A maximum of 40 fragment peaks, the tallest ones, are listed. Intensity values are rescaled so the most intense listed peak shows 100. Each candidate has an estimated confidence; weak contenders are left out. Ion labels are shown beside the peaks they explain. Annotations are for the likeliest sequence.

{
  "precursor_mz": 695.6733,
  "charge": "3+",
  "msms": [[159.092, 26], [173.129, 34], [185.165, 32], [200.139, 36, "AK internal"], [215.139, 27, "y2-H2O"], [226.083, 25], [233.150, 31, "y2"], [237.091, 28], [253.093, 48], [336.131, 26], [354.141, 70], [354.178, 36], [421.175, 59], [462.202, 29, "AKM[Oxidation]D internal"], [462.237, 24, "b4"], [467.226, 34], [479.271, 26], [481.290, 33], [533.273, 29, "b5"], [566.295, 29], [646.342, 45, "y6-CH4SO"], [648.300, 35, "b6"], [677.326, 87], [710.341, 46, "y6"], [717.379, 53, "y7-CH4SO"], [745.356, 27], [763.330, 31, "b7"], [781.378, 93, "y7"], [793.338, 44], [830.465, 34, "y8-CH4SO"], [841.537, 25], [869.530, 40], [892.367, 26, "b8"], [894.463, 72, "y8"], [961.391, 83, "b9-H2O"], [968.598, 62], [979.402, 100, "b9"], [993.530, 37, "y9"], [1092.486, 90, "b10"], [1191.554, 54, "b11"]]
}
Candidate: GEKFADDESIVIAKM[Oxidation]DSTL
Est. probability: 99%
Formula: C89H145N21O34S | Share of listed intensity explained: 55% | Cleavages seen: 11 of 18 | From protein: Protein disulfide-isomerase 2 (pdi-2, Q17770) | Protein positions: 407-425 | Species: Caenorhabditis elegans | Measured neutral mass: 2083.998 Da

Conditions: The specimen is from Caenorhabditis elegans. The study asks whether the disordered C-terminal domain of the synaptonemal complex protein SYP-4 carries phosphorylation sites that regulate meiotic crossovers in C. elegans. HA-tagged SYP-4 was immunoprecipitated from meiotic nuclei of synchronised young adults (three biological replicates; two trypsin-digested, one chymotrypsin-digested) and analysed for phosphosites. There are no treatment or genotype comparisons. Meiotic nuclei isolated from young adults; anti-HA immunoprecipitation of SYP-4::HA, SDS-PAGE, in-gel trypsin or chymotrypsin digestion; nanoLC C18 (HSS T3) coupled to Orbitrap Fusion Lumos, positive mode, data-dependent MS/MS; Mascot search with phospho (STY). Experimental condition: strain: syp-4::ha(ie29); gfp::cosa-1(meIs8); genotype: HA-tagged SYP-4, GFP-tagged COSA-1; material: meiotic nuclei from germline; time: young adult (48 hours after L1); medium: peptone-enriched nematode growth medium with E. coli OP50; treatment: bait: anti-HA antibody (SYP-4::HA); extract: anti-HA immunoprecipitation, in-gel digestion. Digested with chymotrypsin.